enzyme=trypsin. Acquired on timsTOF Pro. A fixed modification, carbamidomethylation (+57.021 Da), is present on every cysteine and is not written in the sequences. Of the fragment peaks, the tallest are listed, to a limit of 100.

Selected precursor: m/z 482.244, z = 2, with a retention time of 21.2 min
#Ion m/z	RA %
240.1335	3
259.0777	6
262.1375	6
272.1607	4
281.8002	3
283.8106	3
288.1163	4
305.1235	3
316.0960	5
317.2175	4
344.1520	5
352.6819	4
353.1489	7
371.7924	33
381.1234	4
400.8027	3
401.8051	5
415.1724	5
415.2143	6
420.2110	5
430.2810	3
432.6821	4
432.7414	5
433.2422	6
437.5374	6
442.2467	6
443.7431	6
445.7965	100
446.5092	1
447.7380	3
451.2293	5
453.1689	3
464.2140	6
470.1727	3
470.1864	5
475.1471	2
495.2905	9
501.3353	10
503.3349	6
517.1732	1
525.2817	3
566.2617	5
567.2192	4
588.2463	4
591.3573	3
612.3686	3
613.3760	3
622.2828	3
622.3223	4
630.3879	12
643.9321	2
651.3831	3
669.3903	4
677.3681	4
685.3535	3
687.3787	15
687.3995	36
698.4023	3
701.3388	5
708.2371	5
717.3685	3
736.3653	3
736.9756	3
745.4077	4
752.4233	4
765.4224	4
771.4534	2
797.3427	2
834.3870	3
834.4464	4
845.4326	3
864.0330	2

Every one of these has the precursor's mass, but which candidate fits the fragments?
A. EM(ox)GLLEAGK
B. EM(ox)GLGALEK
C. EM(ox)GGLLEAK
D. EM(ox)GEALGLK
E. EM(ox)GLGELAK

Answer: D, EM(ox)GEALGLK. Matched b and y ions by option: 3 for A, 3 for B, 3 for C, 5 for D and 3 for E.

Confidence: confident
Peak labels:
- y3, 317.2175
- y5, 501.3353
- y6, 630.3879
- y7, 687.3995
- y8, 834.4464
- y6-H2O, 612.3686
- y7-H2O, 669.3903
- b2-H2O, 259.0777
- b3-H2O, 316.0960
- b5-CH4SO, 470.1864